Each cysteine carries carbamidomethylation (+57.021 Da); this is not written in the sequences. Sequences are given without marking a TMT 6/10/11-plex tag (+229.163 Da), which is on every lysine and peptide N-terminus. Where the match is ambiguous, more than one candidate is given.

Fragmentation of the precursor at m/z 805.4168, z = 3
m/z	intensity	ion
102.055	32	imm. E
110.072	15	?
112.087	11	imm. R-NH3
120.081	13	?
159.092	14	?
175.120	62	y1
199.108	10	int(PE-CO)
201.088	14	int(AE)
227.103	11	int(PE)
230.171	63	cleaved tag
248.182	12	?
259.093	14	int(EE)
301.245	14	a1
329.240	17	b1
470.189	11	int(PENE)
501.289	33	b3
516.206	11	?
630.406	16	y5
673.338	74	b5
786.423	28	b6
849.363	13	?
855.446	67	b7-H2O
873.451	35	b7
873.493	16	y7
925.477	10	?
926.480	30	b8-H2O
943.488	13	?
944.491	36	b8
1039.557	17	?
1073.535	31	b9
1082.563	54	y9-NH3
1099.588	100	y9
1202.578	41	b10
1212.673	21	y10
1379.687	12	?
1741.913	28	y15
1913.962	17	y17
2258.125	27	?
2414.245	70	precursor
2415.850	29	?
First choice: VGDGDLSAEEIPENEVSLRR
P(correct): 99%
Other candidates: n/a
Elemental formula: C98[13C]4H169N28[15N]O38; Explained intensity: 84%; Source protein: Ribosomal RNA processing protein 1 homolog B (RRP1B, Q14684); Taxon: Homo sapiens

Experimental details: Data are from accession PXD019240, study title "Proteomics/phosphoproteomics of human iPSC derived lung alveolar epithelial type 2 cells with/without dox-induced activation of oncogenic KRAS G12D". The sample under study is from Homo sapiens. The protein sample was treated with trypsin for digestion. What were the spectra measured on? Q Exactive HF-X. Multiply charged fragments may be listed at their singly charged m/z, since the data were charge-deconvoluted.